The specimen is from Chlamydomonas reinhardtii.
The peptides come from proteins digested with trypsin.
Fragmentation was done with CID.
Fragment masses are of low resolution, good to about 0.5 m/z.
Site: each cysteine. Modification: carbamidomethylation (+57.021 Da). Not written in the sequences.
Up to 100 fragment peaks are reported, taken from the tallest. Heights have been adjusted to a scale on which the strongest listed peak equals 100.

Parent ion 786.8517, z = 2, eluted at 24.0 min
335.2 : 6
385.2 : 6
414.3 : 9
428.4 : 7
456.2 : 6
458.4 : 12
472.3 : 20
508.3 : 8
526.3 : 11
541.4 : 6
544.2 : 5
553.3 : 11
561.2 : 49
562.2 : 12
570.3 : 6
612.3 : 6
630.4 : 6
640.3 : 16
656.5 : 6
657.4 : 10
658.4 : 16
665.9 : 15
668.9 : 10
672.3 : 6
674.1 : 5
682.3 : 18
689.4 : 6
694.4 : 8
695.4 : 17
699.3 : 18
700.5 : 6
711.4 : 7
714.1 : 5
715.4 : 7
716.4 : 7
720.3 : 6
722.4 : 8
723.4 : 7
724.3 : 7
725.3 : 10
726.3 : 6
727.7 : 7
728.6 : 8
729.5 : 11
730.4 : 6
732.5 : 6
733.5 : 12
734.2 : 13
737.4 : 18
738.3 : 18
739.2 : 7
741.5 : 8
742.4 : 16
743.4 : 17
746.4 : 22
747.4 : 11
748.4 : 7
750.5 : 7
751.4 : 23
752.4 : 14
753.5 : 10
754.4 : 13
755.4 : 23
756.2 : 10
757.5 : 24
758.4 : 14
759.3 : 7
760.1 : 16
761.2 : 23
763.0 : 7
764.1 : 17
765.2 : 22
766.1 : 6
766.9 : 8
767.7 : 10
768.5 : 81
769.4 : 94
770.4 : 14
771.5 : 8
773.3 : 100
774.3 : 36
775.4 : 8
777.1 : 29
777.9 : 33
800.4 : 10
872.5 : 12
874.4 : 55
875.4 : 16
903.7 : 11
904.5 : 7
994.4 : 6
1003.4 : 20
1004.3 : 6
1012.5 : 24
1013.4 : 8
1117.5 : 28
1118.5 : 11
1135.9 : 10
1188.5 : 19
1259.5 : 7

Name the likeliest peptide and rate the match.
#1 LEAAANETPDPECR, 99%

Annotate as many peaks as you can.
335.2: y2; 385.2: b4; 456.2: b5; 544.2: y4-NH3; 553.3: b6-NH3; 561.2: y4; 562.2: y4 iso1; 570.3: b6; 630.4: y11++; 665.9: y12++; 682.3: b7-NH3; 699.3: b7; 700.5: b7 iso1; 755.4: y6-H2O; 756.2: y6-H2O iso1; 773.3: y6; 774.3: y6 iso1; 777.9: p-H2O++; 800.4: b8; 874.4: y7; 875.4: y7 iso1; 994.4: b10-H2O; 1003.4: y8; 1004.3: y8 iso1; 1012.5: b10; 1013.4: b10 iso1; 1117.5: y9; 1118.5: y9 iso1; 1188.5: y10; 1259.5: y11

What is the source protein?
Elongation factor EF-3 (CHLRE_14g615950v5, A0A2K3CXL2), residues 372 to 385.